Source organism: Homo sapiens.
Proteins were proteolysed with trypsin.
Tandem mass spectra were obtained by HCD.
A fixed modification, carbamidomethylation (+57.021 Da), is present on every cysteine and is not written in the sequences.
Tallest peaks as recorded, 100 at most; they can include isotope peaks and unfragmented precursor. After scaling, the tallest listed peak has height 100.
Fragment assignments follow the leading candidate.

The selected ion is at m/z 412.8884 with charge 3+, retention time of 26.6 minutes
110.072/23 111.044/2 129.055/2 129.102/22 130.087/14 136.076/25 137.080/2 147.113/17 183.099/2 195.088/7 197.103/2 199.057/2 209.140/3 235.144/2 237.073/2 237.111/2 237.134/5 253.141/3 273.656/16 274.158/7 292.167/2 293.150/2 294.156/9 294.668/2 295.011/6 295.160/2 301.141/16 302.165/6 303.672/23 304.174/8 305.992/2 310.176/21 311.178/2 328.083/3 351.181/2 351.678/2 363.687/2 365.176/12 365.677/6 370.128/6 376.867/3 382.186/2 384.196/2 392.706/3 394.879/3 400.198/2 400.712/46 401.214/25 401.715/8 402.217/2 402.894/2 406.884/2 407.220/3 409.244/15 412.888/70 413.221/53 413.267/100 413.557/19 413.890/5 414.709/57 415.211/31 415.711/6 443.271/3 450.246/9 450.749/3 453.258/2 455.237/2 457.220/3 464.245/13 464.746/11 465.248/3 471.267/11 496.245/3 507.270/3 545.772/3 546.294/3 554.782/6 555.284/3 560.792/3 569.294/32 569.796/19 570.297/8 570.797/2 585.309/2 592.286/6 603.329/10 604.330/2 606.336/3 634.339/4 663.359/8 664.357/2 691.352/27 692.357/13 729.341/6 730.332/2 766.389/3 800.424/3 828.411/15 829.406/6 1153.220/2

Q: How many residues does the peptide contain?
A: 11 residues in total.

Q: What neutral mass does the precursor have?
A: Evaluating 3 × (m/z − 1.00728) gives 1235.643 Da.

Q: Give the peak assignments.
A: precursor+++ 412.888 | b8++ 414.709 | precursor+++ 13C 413.221 | y10++ 569.294 | b8++ 13C 415.211 | b7 691.352 | immonium Y 136.076 | immonium H 110.072 | a2 129.102 | y2 310.176 | precursor+++ 13C2 413.557 | y10++ 13C 569.796 | y1 147.113 | y4++ 273.656 | b8 828.411 | y3 409.244 | y1-NH3 130.087 | b9++ 464.245 | b7 13C 692.357 | b9++ 13C 464.746 | b5 471.267 | y5 603.329 | int. GHV 294.156 | y10++ 13C2 570.297 | a7 663.359 | y4++ 13C 274.158 | int. GH 195.088 | b8++ 13C2 415.711 | y5++ 302.165 | precursor+++ 13C3 413.890 | int. HV 237.134 | precursor-H2O+++ 13C 407.220 | int. HV-CO 209.140 | a5 443.271 | y6 766.389 | b10++ 545.772 | int. YGHV 457.220 | b9++ 13C2 465.248 | y10++ 13C3 570.797 | precursor-H2O+++ 406.884 | y5 13C 604.330 | a7 13C 664.357 | y2 13C 311.178 | b9-H2O++ 455.237 | y2-NH3 293.150 | int. HVY 400.198 | b5-H2O 453.258 | immonium Y 13C 137.080 | y2-H2O 292.167 | int. GHV 13C 295.160

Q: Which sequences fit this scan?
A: VGRGTYGHVYK (99%)